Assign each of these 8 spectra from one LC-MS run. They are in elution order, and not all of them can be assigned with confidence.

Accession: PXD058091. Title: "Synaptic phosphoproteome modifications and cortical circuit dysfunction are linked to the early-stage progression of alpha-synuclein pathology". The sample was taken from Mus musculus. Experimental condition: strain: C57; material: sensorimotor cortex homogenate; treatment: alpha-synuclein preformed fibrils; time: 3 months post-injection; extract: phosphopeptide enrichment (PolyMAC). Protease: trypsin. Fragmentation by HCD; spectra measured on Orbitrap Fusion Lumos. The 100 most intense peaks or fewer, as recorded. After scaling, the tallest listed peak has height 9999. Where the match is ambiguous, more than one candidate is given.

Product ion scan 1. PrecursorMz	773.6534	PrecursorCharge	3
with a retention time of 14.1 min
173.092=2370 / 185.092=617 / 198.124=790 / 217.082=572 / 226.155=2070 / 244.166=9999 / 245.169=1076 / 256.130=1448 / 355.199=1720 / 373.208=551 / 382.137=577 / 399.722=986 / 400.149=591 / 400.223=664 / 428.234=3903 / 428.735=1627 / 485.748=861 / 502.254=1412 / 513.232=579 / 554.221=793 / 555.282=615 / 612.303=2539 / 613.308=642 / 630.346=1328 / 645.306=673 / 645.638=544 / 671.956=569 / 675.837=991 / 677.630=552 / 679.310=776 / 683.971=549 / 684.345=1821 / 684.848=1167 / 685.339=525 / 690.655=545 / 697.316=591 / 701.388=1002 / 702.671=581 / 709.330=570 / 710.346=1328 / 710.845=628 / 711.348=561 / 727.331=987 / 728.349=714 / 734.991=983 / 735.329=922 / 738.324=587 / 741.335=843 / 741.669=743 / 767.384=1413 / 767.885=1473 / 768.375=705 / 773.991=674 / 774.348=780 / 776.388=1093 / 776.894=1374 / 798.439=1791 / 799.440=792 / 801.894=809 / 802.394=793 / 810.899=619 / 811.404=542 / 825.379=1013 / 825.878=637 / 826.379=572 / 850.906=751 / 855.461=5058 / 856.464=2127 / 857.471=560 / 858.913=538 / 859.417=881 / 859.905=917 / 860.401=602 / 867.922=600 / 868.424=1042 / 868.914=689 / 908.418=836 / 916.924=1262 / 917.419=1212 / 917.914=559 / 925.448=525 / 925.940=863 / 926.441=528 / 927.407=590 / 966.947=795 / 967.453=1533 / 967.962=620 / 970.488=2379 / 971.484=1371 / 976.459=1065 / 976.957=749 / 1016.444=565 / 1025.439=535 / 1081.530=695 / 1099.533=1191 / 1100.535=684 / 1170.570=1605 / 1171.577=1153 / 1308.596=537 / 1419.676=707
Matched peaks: 244.166 -> y2 | 373.208 -> y3 | 502.254 -> y4 | 630.346 -> y5 | 701.388 -> y6 | 798.439 -> y7 | 399.722 -> y7++ | 855.461 -> y8 | 428.234 -> y8++ | 970.488 -> y9 | 485.748 -> y9++ | 1099.533 -> y10 | 1170.570 -> y11 | 825.379 -> y15++ | 173.092 -> b2 | 226.155 -> y2-H2O | 355.199 -> y3-H2O | 1081.530 -> y10-H2O | 684.345 -> y13-H3PO4++ | 776.388 -> y15-H3PO4++ | 256.130 -> b3-H2O | 185.092 -> internal PS | 217.082 -> internal TD | 555.282 -> internal PAKEE | 245.169 -> y2 iso1 | 400.223 -> y7++ iso1 | 428.735 -> y8++ iso1 | 684.848 -> y13-H3PO4++ iso1 | 776.894 -> y15-H3PO4++ iso1 | 799.440 -> y7 iso1 | 825.878 -> y15++ iso1 | 826.379 -> y15++ iso2 | 856.464 -> y8 iso1 | 857.471 -> y8 iso2 | 971.484 -> y9 iso1 | 1100.535 -> y10 iso1 | 1171.577 -> y11 iso1
Top hit: ATTDNS(+79.97)PSS(+79.97)KAEDGPAKEEPK
Confidence: 0.80
Lower-ranked matches: ATTDNS(+79.97)PS(+79.97)SKAEDGPAKEEPK [0.10]
Same sequence; the site is what is uncertain.
Protein: Neuromodulin (Gap43, P06837)

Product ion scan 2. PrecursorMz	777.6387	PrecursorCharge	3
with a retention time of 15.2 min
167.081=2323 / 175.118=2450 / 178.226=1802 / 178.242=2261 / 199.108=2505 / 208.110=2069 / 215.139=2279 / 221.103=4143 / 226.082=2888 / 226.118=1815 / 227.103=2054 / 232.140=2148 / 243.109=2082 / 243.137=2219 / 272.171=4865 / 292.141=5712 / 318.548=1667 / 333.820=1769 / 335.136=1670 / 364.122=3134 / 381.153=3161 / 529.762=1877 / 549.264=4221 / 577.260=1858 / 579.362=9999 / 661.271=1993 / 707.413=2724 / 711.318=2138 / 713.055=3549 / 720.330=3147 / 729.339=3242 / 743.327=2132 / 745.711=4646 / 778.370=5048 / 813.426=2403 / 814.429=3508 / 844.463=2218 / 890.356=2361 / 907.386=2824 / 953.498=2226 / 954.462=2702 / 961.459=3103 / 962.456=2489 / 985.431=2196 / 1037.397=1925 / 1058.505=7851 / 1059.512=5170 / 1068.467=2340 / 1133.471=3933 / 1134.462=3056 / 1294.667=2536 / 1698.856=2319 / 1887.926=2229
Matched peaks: 175.118 -> y1 | 232.140 -> y2 | 549.264 -> y5 | 907.386 -> y8 | 1133.471 -> y10 | 243.137 -> b2 | 381.153 -> y7-H2O++ | 890.356 -> y8-NH3 | 215.139 -> a2
Top hit: LEEQDSGGSNT(+79.97)PEQDDTSEGR
Confidence: 0.55
Lower-ranked matches: LEEQDS(+79.97)GGSNTPEQDDTSEGR [0.20]; LEEQDSGGS(+79.97)NTPEQDDTSEGR [0.15]
Same sequence; the site is what is uncertain.
Protein: Microtubule-associated serine/threonine-protein kinase 1 (Mast1, Q9R1L5)

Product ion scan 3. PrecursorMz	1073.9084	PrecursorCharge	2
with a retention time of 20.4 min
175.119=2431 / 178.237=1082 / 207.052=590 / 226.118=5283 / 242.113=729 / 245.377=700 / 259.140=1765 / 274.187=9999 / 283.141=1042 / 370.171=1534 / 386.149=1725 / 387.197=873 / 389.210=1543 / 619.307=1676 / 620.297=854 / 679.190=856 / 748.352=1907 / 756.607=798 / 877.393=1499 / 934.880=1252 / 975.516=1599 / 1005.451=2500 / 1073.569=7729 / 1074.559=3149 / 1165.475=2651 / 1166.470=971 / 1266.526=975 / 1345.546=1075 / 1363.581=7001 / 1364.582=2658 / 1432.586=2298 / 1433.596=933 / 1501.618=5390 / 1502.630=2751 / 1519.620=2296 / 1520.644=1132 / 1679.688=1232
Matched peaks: 175.119 -> y1 | 274.187 -> y2 | 389.210 -> y3 | 619.307 -> y5 | 748.352 -> y6 | 877.393 -> y7 | 1005.451 -> y8 | 1165.475 -> y9 | 1266.526 -> y10 | 1363.581 -> y11 | 242.113 -> b3 | 370.171 -> b4 | 1345.546 -> y11-H2O | 1432.586 -> y12-H3PO4 | 1519.620 -> y13-H3PO4 | 1679.688 -> y14-H3PO4 | 226.118 -> internal PQ | 283.141 -> internal GPQ | 386.149 -> internal PQC(+57.02) | 1166.470 -> y9 iso1 | 1364.582 -> y11 iso1 | 1433.596 -> y12-H3PO4 iso1
Top hit: SGPQC(+57.02)SS(+79.97)PTC(+57.02)QEETEDVR
Confidence: 0.85
Lower-ranked matches: SGPQC(+57.02)S(+79.97)SPTC(+57.02)QEETEDVR [0.15]
Same sequence; the site is what is uncertain.
Calculated monoisotopic mass: 2145.7980 Da | Mass error: +2.0 ppm | Protein: Palmdelphin (Palmd, Q9JHU2)

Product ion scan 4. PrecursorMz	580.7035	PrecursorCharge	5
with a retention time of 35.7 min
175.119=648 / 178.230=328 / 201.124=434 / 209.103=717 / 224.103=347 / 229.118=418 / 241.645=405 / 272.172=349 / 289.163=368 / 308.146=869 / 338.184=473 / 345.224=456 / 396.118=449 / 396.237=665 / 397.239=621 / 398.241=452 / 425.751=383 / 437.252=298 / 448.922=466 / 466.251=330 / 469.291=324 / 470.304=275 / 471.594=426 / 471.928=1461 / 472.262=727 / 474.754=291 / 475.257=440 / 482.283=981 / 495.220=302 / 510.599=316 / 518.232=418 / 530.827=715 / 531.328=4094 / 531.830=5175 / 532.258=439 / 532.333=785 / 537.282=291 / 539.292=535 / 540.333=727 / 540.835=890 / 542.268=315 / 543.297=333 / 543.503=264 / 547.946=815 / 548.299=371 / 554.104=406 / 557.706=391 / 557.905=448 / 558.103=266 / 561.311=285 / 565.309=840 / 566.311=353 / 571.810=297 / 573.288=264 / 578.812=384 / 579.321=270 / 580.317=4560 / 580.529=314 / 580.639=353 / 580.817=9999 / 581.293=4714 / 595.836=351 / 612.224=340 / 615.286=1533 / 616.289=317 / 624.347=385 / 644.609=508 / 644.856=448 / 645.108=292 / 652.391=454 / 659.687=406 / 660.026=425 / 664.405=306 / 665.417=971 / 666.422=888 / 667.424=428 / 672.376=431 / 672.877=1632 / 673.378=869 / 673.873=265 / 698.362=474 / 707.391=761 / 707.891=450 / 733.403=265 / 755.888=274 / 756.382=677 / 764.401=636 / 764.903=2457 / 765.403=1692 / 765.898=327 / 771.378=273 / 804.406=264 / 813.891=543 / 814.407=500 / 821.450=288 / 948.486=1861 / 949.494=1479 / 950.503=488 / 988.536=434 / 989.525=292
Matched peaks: 175.119 -> y1 | 345.224 -> y3 | 482.283 -> y4 | 241.645 -> y4++ | 652.391 -> y6 | 425.751 -> y8++ | 548.299 -> y11++ | 209.103 -> b2 | 539.292 -> y11-H2O++
Top hit: AHSAQIAKPIRPGHY(+79.97)PASSPTAVHAVR
Confidence: 0.70
Lower-ranked matches: AHSAQIAKPIRPGHYPASS(+79.97)PTAVHAVR [0.10]
Same sequence; the site is what is uncertain.

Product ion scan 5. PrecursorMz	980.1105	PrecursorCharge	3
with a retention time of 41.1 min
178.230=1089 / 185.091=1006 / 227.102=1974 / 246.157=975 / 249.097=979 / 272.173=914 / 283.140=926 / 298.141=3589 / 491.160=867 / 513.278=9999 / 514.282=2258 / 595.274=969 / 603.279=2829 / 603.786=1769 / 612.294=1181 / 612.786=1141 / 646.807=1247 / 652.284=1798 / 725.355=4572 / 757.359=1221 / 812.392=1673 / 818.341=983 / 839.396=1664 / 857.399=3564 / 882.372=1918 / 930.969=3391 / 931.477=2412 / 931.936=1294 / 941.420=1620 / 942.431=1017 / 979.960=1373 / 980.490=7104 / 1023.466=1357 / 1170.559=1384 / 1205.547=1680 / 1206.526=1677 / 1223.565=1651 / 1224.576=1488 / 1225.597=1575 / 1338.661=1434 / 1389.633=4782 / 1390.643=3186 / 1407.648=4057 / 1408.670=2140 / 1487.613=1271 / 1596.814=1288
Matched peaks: 272.173 -> y2 | 513.278 -> y5 | 725.355 -> y7 | 812.392 -> y8 | 941.420 -> y9 | 1223.565 -> y12 | 612.294 -> y12++ | 1407.648 -> y14 | 1205.547 -> y23++ | 857.399 -> b8 | 1206.526 -> y12-NH3 | 603.279 -> y12-H2O++ | 646.807 -> y13-H2O++ | 1389.633 -> y14-H2O | 839.396 -> b8-H2O | 1023.466 -> b10-H3PO4 | 185.091 -> internal PS | 227.102 -> internal PE | 283.140 -> internal PGQ | 298.141 -> internal EAP | 514.282 -> y5 iso1 | 603.786 -> y12-H2O++ iso1 | 942.431 -> y9 iso1 | 1224.576 -> y12 iso1 | 1390.643 -> y14-H2O iso1
Top hit: TPSKDQEAPS(+79.97)PEALPSPGQESPDGPSPR
Confidence: 0.45
Lower-ranked matches: TPSKDQEAPSPEALPS(+79.97)PGQESPDGPSPR [0.40]
Same sequence; the site is what is uncertain.
Protein: Striated muscle-specific serine/threonine-protein kinase (Speg, Q62407)

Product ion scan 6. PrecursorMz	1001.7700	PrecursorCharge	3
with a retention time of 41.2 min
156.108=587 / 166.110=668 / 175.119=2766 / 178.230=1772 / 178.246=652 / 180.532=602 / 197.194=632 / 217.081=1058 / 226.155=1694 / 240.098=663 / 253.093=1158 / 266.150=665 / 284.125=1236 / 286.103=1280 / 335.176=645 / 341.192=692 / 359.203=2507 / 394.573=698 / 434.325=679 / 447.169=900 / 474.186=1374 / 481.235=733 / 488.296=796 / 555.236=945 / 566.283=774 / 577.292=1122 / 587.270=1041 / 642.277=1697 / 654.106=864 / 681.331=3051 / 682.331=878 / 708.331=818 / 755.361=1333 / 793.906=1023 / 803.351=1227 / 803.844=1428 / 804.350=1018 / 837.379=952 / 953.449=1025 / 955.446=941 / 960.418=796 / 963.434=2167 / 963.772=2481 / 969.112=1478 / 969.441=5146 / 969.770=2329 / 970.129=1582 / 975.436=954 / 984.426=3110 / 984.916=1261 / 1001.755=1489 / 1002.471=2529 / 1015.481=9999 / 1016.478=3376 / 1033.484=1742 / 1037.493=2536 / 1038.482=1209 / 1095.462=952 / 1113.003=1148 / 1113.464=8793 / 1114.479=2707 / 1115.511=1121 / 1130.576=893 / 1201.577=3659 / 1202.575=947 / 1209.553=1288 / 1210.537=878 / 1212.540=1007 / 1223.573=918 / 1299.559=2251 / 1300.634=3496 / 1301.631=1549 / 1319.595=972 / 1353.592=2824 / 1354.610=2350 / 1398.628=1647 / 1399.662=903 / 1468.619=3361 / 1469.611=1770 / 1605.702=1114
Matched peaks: 175.119 -> y1 | 577.292 -> y5 | 708.331 -> y6 | 837.379 -> y7 | 1037.493 -> y9 | 1209.553 -> y11 | 1353.592 -> y13 | 1468.619 -> y14 | 1605.702 -> y15 | 803.351 -> y15++ | 1113.003 -> y22++ | 1398.628 -> b14 | 681.331 -> b7-H3PO4 | 1300.634 -> b14-H3PO4 | 969.112 -> precursor-H3PO4+++ | 284.125 -> internal PEG | 682.331 -> b7-H3PO4 iso1 | 1301.631 -> b14-H3PO4 iso1 | 1469.611 -> y14 iso1
Top hit: T(+79.97)PEGRASPALGSGHHDGSGDSLEMSSLDR
Confidence: 0.65
Lower-ranked matches: TPEGRAS(+79.97)PALGSGHHDGSGDSLEMSSLDR [0.25]
Same sequence; the site is what is uncertain.

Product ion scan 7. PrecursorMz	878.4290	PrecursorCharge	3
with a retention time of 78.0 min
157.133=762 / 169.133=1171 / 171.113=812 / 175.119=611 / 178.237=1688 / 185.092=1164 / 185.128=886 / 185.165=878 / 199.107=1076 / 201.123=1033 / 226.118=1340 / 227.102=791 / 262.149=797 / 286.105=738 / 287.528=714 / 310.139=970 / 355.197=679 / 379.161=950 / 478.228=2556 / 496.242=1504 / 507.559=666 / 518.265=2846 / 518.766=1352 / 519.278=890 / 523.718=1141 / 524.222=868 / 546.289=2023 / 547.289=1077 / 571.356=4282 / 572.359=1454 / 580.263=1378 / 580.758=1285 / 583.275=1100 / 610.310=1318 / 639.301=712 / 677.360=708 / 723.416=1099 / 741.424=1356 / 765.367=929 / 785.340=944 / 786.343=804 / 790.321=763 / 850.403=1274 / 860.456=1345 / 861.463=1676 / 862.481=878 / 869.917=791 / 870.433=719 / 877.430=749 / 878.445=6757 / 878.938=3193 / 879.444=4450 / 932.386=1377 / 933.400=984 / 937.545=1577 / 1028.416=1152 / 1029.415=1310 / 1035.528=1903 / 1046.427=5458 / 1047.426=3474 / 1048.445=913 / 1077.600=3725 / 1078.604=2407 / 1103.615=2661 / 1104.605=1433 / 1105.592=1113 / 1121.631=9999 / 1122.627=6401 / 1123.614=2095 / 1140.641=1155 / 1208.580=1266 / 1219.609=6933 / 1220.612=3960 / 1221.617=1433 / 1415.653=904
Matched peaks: 175.119 -> y1 | 262.149 -> y2 | 571.356 -> y5 | 1035.528 -> y9 | 518.265 -> y9++ | 1219.609 -> y11 | 610.310 -> y11++ | 227.102 -> b2 | 932.386 -> b9 | 1046.427 -> b10 | 741.424 -> y7-H3PO4 | 937.545 -> y9-H3PO4 | 1121.631 -> y11-H3PO4 | 310.139 -> b3-H2O | 496.242 -> b5-H2O | 583.275 -> b6-H2O | 1028.416 -> b10-H2O | 199.107 -> a2 | 157.133 -> internal IA-CO | 185.092 -> internal PS | 185.128 -> internal IA | 201.123 -> internal VT | 518.766 -> y9++ iso1 | 572.359 -> y5 iso1 | 1029.415 -> b10-H2O iso1 | 1047.426 -> b10 iso1 | 1122.627 -> y11-H3PO4 iso1 | 1220.612 -> y11 iso1 | 1221.617 -> y11 iso2
Top hit: EPTSVSDSENIAAIPSPVTS(+79.97)PVLSR
Confidence: 0.80
Lower-ranked matches: EPTSVSDSENIAAIPSPVT(+79.97)SPVLSR [0.10]
Same sequence; the site is what is uncertain.
Protein: Phospholipase DDHD1 (Ddhd1, Q80YA3)

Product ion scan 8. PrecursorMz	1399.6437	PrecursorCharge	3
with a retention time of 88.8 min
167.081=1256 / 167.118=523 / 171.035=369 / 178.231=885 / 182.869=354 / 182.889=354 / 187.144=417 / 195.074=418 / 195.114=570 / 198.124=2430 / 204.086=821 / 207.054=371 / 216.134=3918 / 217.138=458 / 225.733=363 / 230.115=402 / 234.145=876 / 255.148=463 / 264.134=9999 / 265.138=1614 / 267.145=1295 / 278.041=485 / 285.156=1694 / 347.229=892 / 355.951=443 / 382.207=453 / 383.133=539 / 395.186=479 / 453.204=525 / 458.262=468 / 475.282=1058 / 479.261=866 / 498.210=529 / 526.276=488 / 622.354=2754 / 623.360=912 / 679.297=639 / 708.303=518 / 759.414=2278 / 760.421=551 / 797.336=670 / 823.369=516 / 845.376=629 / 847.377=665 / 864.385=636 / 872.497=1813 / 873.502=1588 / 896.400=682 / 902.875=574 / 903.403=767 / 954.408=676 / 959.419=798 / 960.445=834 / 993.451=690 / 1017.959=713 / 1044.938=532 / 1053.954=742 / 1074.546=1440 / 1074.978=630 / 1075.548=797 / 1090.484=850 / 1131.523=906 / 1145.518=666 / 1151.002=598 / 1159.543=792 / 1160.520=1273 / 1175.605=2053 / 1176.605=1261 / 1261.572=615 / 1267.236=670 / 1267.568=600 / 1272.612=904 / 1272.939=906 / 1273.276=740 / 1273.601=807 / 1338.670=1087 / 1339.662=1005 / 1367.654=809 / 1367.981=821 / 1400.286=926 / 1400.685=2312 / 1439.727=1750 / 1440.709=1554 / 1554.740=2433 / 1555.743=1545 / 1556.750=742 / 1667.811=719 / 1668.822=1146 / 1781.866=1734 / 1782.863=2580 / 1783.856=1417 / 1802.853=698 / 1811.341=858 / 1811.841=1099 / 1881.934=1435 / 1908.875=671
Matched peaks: 234.145 -> y2 | 347.229 -> y3 | 475.282 -> y4 | 622.354 -> y5 | 759.414 -> y6 | 872.497 -> y7 | 1074.546 -> y9 | 1175.605 -> y10 | 1338.670 -> y11 | 1439.727 -> y12 | 1554.740 -> y13 | 1667.811 -> y14 | 1781.866 -> y15 | 216.134 -> b2 | 383.133 -> b3 | 679.297 -> b12++ | 458.262 -> y4-NH3 | 198.124 -> b2-H2O | 285.156 -> b3-H3PO4 | 382.207 -> b4-H3PO4 | 479.261 -> b5-H3PO4 | 1131.523 -> b11-H3PO4 | 1159.543 -> b21-H3PO4++ | 167.118 -> internal PP-CO | 195.114 -> internal PP | 230.115 -> internal QT | 526.276 -> internal LHFQ | 217.138 -> b2 iso1 | 623.360 -> y5 iso1 | 760.421 -> y6 iso1 | 873.502 -> y7 iso1 | 1075.548 -> y9 iso1 | 1176.605 -> y10 iso1 | 1339.662 -> y11 iso1 | 1555.743 -> y13 iso1 | 1556.750 -> y13 iso2 | 1668.822 -> y14 iso1 | 1782.863 -> y15 iso1 | 1783.856 -> y15 iso2
Top hit: SKS(+79.97)PPPPEEEAKDEEEDQTLVNLDTYTSDLHFQISK
Confidence: 0.75
Lower-ranked matches: S(+79.97)KSPPPPEEEAKDEEEDQTLVNLDTYTSDLHFQISK [0.20]
Same sequence; the site is what is uncertain.
Protein: Heterogeneous nuclear ribonucleoprotein U-like protein 2 (Hnrnpul2, Q00PI9)